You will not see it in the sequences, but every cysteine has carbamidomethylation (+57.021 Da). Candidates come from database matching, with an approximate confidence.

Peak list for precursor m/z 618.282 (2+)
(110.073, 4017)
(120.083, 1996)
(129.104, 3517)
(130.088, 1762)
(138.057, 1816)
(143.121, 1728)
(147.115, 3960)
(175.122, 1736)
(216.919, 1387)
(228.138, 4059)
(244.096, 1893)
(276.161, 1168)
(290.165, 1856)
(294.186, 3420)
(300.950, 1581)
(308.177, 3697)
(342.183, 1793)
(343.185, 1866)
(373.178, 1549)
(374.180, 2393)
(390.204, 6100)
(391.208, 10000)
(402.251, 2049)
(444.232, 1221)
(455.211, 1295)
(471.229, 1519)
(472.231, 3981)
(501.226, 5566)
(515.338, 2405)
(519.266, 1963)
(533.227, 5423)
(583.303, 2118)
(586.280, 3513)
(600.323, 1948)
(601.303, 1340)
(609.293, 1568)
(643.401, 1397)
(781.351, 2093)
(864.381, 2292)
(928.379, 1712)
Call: GIHM[Oxidation]GDADEFK (very strong)
Explained intensity: 48%
Backbone bonds with an ion: 6 of 10
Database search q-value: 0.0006
Protein: Ribonuclease R (rnr, A0A1D2JW07)
Measured neutral mass: 1234.549 Da
Order not shown by the fragments: G1-I2, G5-D6, A7-E9
Peak labels: 110.073: imm H; 120.083: imm F; 129.104: y1-H2O; 130.088: y1-NH3; 143.121: a2; 147.115: y1; 244.096: int GDA; 290.165: b3-H2O; 294.186: y2; 308.177: b3; 455.211: b4; 501.226: y9-CH4SO^2; 533.227: y9^2; 586.280: precursor-CH4SO^2; 609.293: y5; 781.351: y7; 864.381: y8-CH4SO; 928.379: y8

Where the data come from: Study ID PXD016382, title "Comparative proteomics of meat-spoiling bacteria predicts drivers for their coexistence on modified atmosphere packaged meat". Sample conditions: material: bacterial cells; medium: meat simulation medium; time: exponential growth phase. Proteolysis was carried out with trypsin. Note that the data were acquired on Q Exactive HF-X with HCD fragmentation.